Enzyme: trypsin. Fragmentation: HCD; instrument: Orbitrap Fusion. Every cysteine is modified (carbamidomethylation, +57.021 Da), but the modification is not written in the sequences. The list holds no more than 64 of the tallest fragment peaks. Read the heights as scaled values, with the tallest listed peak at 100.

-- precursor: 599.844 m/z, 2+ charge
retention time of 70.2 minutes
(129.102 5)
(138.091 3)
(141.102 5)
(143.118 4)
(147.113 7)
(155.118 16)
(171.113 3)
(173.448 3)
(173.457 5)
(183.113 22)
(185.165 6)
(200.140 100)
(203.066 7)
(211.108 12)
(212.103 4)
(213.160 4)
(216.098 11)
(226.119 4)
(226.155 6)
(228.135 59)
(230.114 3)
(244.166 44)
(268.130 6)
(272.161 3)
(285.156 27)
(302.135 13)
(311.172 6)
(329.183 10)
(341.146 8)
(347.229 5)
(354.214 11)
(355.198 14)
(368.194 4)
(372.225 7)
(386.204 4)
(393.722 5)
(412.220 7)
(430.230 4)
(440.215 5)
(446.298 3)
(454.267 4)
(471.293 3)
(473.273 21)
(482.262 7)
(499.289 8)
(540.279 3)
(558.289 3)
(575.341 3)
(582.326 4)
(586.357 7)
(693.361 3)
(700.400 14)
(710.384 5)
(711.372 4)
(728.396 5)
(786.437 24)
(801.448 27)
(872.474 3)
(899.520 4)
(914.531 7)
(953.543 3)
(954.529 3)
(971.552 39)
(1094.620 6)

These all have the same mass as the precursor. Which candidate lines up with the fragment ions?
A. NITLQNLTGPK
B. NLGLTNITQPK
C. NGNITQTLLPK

B, which is NLGLTNITQPK. b and y ion matches: 5 for A, 12 for B and 2 for C.

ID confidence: 99%
Interpreted peaks: y1-H2O = 129.102, LG-CO internal = 143.118, y1 = 147.113, LG internal = 171.113, a2 = 200.140, b2-NH3 = 211.108, TQ-H2O internal = 212.103, TN internal = 216.098, QP internal = 226.119, y2-H2O = 226.155, b2 = 228.135, TQ internal = 230.114, y2 = 244.166, b3-NH3 = 268.130, GLT internal = 272.161, b3 = 285.156, LTN-H2O internal = 311.172, LTN internal = 329.183, y3-H2O = 354.214, y3-NH3 = 355.198, y3 = 372.225, GLTN internal = 386.204, TNIT internal = 430.230, a5 = 471.293, y4 = 473.273, b5-NH3 = 482.262, b5 = 499.289, y5 = 586.357, y6 = 700.400, y7 = 801.448, y8 = 914.531, y9-H2O = 953.543, y9-NH3 = 954.529, y9 = 971.552
Probable second peptide in the scan: SDVLPNEVSLK [z=2] - b2 = 203.066, b3 = 302.135, y3 = 347.229, y4 = 446.298, y5 = 575.341, y7 = 786.437, y8 = 899.520